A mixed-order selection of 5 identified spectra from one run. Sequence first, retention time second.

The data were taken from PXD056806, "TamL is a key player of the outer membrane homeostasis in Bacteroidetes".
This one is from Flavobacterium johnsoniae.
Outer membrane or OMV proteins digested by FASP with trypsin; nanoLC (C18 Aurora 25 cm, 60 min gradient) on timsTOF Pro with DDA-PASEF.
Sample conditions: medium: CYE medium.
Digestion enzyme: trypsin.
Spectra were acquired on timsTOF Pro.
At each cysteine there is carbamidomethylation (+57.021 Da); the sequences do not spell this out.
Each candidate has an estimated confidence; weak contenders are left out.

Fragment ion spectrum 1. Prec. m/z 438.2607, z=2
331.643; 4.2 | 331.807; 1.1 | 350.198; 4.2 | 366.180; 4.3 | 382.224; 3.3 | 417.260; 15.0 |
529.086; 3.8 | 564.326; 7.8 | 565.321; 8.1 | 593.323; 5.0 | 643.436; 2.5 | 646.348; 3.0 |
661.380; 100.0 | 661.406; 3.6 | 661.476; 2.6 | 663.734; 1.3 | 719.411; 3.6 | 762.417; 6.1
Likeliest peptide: ITPFNKR (firm, 98%)
Annotated peaks:
mz,ion
417.26,y3
564.33,y4
661.38,y5
762.42,y6
RT: 13.4 min

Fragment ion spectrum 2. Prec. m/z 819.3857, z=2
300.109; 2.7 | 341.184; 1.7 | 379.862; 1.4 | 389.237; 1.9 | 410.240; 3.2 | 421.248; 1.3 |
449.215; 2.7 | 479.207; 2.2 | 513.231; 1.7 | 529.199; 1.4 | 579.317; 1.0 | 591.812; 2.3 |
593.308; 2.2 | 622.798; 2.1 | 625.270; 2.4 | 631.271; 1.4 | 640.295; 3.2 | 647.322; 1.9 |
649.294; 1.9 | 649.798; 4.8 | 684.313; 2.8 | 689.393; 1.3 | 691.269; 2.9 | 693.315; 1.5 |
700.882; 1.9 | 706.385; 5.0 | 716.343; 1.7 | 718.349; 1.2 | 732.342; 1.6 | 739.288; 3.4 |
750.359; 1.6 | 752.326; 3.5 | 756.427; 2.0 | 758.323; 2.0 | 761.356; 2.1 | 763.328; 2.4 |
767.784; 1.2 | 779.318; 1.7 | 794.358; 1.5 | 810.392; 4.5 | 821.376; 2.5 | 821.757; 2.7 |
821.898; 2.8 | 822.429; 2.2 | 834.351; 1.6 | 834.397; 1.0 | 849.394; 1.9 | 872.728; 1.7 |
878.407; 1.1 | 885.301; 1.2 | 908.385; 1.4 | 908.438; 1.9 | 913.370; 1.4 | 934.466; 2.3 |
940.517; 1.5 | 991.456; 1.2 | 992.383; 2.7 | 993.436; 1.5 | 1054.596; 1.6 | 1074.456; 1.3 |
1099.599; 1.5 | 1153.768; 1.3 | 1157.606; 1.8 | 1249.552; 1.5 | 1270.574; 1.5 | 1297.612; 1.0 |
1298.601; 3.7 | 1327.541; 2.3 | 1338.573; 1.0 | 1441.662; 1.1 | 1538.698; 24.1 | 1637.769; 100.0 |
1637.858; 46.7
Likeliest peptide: VPGSPYEFNQ(+0.98)ELEK (good, 85%)
Annotated peaks:
mz,ion
389.24,y3
647.32,y5
761.36,y6
908.44,y7
1297.61,y10
649.29,y10²⁺
1441.66,y12
1538.70,y13
341.18,b4
991.46,b9
1249.55,b11
640.30,y10-H2O²⁺
684.31,y11-NH3²⁺
810.39,precursor-H2O²⁺
1637.77,precursor
RT: 55.5 min

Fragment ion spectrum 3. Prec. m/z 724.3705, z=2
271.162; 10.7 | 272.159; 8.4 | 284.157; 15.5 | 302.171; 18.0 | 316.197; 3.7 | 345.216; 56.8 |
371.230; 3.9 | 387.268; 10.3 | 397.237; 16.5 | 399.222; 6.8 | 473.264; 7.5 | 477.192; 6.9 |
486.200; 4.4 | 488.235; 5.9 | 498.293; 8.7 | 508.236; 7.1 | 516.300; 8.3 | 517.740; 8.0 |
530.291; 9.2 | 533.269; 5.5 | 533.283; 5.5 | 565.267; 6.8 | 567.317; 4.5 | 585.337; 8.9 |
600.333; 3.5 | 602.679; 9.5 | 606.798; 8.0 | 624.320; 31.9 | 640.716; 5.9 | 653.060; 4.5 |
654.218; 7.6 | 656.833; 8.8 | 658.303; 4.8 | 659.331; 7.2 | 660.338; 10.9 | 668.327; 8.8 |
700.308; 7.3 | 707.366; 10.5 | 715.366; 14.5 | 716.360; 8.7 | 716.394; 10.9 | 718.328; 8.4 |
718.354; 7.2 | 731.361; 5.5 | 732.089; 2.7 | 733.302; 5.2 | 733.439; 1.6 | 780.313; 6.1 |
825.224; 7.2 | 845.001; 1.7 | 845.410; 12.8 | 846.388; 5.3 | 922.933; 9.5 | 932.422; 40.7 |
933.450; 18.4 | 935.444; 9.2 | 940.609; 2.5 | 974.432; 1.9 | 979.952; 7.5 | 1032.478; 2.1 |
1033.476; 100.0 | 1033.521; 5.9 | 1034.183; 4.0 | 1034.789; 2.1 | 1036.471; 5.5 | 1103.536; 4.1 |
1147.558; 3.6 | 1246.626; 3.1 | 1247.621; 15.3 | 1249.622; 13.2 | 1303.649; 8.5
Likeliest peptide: TVTITSN(+0.98)AEGQPTK (good, 90%)
Annotated peaks:
mz,ion
345.22,y3
473.26,y4
530.29,y5
659.33,y6
845.41,y8
932.42,y9
1033.48,y10
1247.62,y12
624.32,y12²⁺
302.17,b3
516.30,b5
718.35,b7
1103.54,b11
508.24,y10-H2O²⁺
565.27,y11-NH3²⁺
284.16,b3-H2O
397.24,b4-H2O
498.29,b5-H2O
715.37,precursor-H2O²⁺
RT: 22.6 min

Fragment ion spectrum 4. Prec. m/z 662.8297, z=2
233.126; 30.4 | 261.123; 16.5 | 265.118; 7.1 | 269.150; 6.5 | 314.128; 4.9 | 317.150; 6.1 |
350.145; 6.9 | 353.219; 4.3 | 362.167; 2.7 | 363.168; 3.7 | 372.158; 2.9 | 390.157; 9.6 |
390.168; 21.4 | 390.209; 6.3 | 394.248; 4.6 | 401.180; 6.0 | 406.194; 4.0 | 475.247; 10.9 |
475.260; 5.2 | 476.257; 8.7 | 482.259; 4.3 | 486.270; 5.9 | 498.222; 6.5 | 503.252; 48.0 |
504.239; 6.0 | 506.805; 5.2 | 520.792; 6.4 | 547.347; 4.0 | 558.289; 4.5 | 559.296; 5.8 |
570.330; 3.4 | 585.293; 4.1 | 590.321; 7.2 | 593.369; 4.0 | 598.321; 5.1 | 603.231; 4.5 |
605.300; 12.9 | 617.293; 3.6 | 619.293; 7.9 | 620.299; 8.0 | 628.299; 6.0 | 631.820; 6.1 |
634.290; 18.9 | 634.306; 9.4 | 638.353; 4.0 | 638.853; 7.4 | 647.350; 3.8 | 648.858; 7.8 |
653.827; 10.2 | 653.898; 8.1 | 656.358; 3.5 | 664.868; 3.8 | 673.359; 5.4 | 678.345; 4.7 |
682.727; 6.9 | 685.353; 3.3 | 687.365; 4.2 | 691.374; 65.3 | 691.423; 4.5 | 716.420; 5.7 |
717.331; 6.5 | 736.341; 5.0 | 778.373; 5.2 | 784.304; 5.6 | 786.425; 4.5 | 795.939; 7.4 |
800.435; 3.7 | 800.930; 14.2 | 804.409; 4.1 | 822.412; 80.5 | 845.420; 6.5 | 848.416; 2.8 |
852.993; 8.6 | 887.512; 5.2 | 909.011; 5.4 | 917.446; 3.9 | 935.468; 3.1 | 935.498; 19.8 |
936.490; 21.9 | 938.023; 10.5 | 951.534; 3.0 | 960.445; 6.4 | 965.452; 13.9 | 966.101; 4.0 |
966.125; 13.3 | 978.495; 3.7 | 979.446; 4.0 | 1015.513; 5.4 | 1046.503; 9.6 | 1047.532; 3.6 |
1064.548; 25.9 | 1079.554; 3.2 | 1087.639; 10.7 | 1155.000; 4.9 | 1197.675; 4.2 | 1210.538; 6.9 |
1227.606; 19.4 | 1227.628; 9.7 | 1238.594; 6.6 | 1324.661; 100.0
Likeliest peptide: PYEIMTSISQR (firm, 99%)
Annotated peaks:
mz,ion
390.21,y3
590.32,y5
691.37,y6
822.41,y7
935.50,y8
1064.55,y9
1227.61,y10
261.12,b2
390.17,b3
503.25,b4
634.29,b5
935.47,b8
486.27,y4-NH3
673.36,y6-H2O
804.41,y7-H2O
605.30,y10-H2O²⁺
372.16,b3-H2O
717.33,b6-H2O
917.45,b8-H2O
233.13,a2
362.17,a3
653.83,precursor-H2O²⁺
1324.66,precursor
406.19,int(YEI)
RT: 72.2 min

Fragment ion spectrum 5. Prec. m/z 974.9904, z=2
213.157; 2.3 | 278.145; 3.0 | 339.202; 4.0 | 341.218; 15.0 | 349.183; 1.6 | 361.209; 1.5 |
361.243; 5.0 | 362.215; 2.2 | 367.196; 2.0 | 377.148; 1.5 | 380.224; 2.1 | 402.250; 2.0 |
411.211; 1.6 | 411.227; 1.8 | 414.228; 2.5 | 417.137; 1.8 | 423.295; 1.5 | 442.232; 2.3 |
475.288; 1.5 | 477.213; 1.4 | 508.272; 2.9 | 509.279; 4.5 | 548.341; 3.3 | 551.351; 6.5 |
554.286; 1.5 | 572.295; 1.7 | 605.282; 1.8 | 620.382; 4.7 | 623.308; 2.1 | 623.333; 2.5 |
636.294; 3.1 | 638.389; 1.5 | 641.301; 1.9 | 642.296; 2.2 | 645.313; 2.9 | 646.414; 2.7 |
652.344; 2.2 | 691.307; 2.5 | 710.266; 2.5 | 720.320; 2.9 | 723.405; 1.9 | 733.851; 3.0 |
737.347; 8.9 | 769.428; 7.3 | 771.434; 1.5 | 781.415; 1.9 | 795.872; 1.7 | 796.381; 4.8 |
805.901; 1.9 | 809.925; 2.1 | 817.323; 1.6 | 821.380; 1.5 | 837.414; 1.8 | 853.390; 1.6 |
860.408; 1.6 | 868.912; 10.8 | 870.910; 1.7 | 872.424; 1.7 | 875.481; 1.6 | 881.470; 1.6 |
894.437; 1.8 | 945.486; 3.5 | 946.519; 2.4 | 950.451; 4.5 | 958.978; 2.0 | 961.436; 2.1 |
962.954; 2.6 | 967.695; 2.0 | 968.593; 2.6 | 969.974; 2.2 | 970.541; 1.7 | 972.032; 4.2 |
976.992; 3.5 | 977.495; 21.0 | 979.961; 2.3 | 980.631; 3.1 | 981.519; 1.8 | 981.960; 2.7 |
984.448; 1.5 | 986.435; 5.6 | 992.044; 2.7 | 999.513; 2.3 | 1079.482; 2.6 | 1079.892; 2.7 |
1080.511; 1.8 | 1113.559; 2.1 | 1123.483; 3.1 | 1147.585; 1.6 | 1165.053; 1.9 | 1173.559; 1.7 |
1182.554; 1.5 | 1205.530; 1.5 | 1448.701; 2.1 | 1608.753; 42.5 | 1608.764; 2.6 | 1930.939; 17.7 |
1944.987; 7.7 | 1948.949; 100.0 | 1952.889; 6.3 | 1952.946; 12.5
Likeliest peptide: VLQPLSMTENVNN(+0.98)FDVK (good, 85%) / VLQPLSMTENVN(+0.98)NFDVK (speculative, 10%)
Annotated peaks under the best match:
mz,ion
361.21,y3
508.27,y4
623.31,y5
737.35,y6
950.45,y8
1079.48,y9
1608.75,y14
868.91,y15²⁺
213.16,b2
341.22,b3
551.35,b5
638.39,b6
769.43,b7
999.51,b9
1113.56,b10
605.28,y5-H2O
720.32,y6-NH3
691.31,y12-NH3²⁺
795.87,y14-H2O²⁺
796.38,y14-NH3²⁺
860.41,y15-NH3²⁺
620.38,b6-H2O
981.52,b9-H2O
339.20,int(LQP)
377.15,int(NN(+0.98)F)
RT: 71.2 min